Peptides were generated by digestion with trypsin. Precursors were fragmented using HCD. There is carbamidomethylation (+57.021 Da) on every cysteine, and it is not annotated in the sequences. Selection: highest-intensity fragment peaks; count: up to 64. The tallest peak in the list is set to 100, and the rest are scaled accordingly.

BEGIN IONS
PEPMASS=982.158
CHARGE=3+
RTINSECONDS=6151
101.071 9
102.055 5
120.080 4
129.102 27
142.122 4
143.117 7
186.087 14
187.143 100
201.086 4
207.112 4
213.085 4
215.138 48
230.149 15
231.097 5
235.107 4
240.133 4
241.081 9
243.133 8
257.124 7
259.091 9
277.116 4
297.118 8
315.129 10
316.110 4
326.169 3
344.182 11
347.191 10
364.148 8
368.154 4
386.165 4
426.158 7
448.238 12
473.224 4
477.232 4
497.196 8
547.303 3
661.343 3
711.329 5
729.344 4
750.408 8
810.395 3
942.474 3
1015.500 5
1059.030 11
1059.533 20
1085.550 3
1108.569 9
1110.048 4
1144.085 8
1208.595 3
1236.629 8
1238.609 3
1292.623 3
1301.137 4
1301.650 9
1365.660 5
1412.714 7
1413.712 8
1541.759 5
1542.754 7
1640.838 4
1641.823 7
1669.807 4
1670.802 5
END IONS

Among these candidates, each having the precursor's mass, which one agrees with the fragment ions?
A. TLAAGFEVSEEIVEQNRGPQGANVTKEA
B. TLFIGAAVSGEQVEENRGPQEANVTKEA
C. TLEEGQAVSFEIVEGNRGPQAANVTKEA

Best fit: C
Compare the matched b and y ions: 6 for A, 8 for B and 19 for C.

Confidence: secure
Marked peaks: 101.071: imm Q | 102.055: imm E | 120.080: imm F | 186.087: internal-GQ | 187.143: a2 | 201.086: y2-H2O | 207.112: internal-SF-CO | 215.138: b2 | 230.149: internal-TK | 231.097: internal-EE-CO | 235.107: internal-SF | 241.081: internal-EE-H2O | 243.133: internal-LE | 257.124: internal-GQA | 259.091: internal-EE | 277.116: internal-FE | 297.118: internal-EGQ-H2O | 315.129: internal-EGQ | 316.110: internal-EEG | 326.169: b3-H2O | 344.182: b3 | 347.191: y3 | 364.148: internal-SFE | 386.165: internal-EGQA | 448.238: y4 | 473.224: b4 | 477.232: internal-SFEI | 547.303: y5 | 661.343: y6 | 711.329: b7-H2O | 729.344: b7 | 810.395: b8-H2O | 1015.500: y19++ | 1059.030: y20++ | 1059.533: y20++ isotope | 1085.550: y11 | 1108.569: y21++ | 1144.085: y22++ | 1236.629: y24++ | 1292.623: y25-NH3++ | 1301.137: y25++ | 1365.660: y26++ | 1412.714: y14 | 1413.712: y27-NH3++ | 1541.759: y15 | 1542.754: y15 isotope | 1640.838: y16